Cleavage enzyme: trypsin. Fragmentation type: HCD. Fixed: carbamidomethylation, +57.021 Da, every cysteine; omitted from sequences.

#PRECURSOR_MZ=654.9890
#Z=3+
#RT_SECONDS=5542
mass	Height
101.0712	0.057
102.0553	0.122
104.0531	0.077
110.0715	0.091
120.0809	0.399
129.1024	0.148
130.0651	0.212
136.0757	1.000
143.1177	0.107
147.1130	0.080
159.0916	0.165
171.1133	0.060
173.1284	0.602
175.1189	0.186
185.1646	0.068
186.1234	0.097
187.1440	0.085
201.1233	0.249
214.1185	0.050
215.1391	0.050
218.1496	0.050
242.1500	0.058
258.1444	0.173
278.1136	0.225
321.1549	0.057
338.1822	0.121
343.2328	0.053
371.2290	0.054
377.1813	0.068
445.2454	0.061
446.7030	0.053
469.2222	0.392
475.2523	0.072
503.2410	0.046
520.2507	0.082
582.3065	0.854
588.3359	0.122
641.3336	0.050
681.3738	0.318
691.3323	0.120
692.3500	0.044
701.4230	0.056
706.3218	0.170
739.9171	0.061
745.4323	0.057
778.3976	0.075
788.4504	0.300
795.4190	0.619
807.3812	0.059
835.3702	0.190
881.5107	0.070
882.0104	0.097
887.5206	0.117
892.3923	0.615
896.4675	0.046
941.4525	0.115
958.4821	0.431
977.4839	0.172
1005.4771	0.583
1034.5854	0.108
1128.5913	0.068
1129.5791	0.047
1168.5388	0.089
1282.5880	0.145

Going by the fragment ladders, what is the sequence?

Given a precursor m/z of 654.9890 and a charge of 3+, the neutral mass equals 1961.945 Da.

y series, C-terminal residue first, counted from water plus a proton (19.018):
y1 175.1189: +156.1011 = R
y2 338.1822: +163.0633 = Y
y3 469.2222: +131.0400 = M
y4 582.3065: +113.0843 = L/I
y5 681.3738: +99.0673 = V
y6 795.4190: +114.0452 = N
y7 958.4821: +163.0631 = Y
y9 1128.5913: +170.1092 = possibly A + V, or G + L/I
From: last y ion; to: whole peptide (MH+); difference: 834.36 = unidentified residues

For the b series, read from the N-terminus and start from a proton (1.007):
b(n) 520.2507: +519.2434 = unidentified residues
b(n) 706.3218: +186.0711 = W
b(n) 835.3702: +129.0484 = E
b(n) 892.3923: +57.0221 = G
b(n) 1005.4771: +113.0848 = L/I
b(n) 1168.5388: +163.0617 = Y
b(n) 1282.5880: +114.0492 = N

The steps fix [gap 519.2434]WEGLYNVLMYR, where a mass stands for residues that they leave open. I and L are not distinguished.

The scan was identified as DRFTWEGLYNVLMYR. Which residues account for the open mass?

DRFT accounts for the 519.2434 gap (calc. 519.244).
Peptide mass: 1961.946 Da (calculated).

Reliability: 0.99
Peaks accounted for:
ion	m/z
imm Y	136.0757
y4	582.3065
y6	795.4190
b7	892.3923
b8	1005.4771
y7	958.4821
imm F	120.0809
y3	469.2222
y5	681.3738
int. YN	278.1136
b6	835.3702
y1	175.1189
a8	977.4839
b5	706.3218
imm W	159.0916
b10	1282.5880
imm E	102.0553
y2	338.1822
b11++	691.3323
y7-NH3	941.4525
int. GL-CO	143.1177
int. NV-CO	186.1234
b9	1168.5388
b4	520.2507
imm M	104.0531
y6-NH3	778.3976
int. YNV	377.1813
y9	1128.5913
int. GL	171.1133
a6	807.3812
y2-NH3	321.1549
b7++	446.7030
int. NV	214.1185
b8++	503.2410